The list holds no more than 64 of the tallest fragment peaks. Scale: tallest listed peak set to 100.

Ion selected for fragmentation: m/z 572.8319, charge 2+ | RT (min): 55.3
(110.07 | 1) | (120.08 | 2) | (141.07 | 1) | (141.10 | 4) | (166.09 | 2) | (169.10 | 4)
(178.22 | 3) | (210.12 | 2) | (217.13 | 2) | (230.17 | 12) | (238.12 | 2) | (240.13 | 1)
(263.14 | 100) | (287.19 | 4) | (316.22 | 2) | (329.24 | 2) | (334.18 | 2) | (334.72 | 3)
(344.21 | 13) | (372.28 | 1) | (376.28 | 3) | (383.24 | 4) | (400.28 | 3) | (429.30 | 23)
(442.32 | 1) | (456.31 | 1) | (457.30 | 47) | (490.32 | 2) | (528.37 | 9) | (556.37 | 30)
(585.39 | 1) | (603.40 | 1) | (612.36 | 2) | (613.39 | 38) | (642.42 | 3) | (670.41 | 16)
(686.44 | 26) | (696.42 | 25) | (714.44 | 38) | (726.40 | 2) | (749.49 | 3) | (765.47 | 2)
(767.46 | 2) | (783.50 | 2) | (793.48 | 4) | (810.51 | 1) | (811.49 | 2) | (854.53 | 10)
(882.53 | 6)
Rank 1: (tmt)-GGLVGTPAPF
Assignment confidence: 99%
Mods: a TMT 6/10/11-plex tag on the N-terminus | Error: +0.1 ppm | Bond coverage: 9 of 9 | Protein's organism: Mus musculus | Order not shown by the fragments: none
Ion assignments:
- y1, 166.09
- y2, 263.14
- y3, 334.18
- b1, 287.19
- b2, 344.21
- b3, 457.30
- b4, 556.37
- b5, 613.39
- b6, 714.44
- b7, 811.49
- b8, 882.53
- b6-H2O, 696.42
- b7-H2O, 793.48
- a2, 316.22
- a3, 429.30
- a4, 528.37
- a5, 585.39
- a6, 686.44
- a7, 783.50
- a8, 854.53
- int PA-CO, 141.10
- int PA, 169.10
- imm. F, 120.08
- intact tag, 230.17

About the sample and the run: The sample is from Mus musculus. Experimental condition: run type: fraction series; material: soleus muscle. Enzyme used for proteolysis: trypsin. For these measurements the instrument was LTQ Orbitrap Elite and fragmentation was done by HCD.